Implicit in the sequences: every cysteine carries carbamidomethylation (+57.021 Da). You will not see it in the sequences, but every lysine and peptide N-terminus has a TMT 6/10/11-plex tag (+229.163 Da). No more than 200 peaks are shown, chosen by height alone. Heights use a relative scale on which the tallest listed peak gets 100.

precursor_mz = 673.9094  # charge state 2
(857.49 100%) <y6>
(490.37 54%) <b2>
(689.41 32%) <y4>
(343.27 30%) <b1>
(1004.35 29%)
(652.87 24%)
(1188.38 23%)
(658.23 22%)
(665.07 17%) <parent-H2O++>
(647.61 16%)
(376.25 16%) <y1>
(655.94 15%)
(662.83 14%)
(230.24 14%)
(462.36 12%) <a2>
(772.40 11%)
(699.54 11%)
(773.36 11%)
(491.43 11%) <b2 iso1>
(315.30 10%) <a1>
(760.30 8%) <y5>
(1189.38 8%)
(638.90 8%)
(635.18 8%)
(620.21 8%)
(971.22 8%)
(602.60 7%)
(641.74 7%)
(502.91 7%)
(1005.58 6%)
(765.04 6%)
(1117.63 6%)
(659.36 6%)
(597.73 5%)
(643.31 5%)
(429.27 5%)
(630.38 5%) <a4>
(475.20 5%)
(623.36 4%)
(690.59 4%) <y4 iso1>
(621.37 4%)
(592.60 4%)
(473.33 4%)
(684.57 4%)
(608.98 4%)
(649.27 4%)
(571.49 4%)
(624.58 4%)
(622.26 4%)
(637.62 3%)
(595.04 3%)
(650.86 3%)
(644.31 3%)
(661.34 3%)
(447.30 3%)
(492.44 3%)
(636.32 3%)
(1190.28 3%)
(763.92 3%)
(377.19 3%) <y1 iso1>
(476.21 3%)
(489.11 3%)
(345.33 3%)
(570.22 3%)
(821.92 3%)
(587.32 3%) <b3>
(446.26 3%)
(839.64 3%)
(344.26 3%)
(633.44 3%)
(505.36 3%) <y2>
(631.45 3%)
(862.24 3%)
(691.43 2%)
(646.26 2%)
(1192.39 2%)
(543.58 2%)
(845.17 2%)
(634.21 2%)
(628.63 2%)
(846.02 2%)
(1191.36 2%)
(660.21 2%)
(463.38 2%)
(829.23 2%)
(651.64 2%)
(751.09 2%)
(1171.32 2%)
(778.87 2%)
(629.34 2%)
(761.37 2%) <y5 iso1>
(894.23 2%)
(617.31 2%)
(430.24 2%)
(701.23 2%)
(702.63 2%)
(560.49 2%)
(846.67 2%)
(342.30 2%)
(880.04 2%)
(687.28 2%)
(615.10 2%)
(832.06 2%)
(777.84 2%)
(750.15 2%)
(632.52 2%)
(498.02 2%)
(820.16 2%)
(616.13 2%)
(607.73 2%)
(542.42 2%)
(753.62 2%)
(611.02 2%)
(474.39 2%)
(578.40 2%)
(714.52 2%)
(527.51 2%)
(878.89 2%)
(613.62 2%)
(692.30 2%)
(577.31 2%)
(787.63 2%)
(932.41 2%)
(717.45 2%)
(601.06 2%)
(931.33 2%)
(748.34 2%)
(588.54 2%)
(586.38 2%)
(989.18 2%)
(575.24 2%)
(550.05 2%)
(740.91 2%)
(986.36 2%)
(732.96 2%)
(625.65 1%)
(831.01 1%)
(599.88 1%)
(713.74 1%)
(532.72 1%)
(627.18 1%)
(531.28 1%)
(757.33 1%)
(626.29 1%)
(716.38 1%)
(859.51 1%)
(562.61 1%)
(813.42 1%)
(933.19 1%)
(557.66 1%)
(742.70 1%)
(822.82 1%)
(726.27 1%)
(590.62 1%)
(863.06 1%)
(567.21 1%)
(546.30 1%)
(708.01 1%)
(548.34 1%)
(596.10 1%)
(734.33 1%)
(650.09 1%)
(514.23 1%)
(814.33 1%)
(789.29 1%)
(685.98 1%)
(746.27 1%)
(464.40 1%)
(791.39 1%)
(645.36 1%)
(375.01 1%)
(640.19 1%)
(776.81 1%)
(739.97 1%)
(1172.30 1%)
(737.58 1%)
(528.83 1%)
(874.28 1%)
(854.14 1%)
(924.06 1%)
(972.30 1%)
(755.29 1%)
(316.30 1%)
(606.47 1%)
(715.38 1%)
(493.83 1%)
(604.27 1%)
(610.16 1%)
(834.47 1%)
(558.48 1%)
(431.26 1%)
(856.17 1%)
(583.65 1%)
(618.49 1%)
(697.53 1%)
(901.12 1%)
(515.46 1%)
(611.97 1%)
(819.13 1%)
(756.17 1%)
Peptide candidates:
1. LFPAPSEK	secure, 99%
Modifications: only the fixed ones
Molecular formula: C58[13C]8H105N11[15N]2O16
Theoretical neutral mass: 1345.8011 Da
Bonds covered: 6 of 7
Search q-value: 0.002
Protein match: Secretogranin-3 (SCG3, Q8WXD2)
Species: Homo sapiens
Observed mass: 1345.804 Da
Order not fixed by the main ion series: P5-S6

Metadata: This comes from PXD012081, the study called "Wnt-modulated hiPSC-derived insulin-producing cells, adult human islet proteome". Species sampled: Homo sapiens. Sample details: run type: fraction series; material: hiPSC-derived pancreatic endocrine cells and adult pancreatic islets (mixed in TMT pool); extract: basic pH reversed-phase peptide fraction. Proteolysis: trypsin. MS/MS on Orbitrap Fusion, fragmentation by CID. Fragment masses are of low resolution, good to about 0.5 m/z.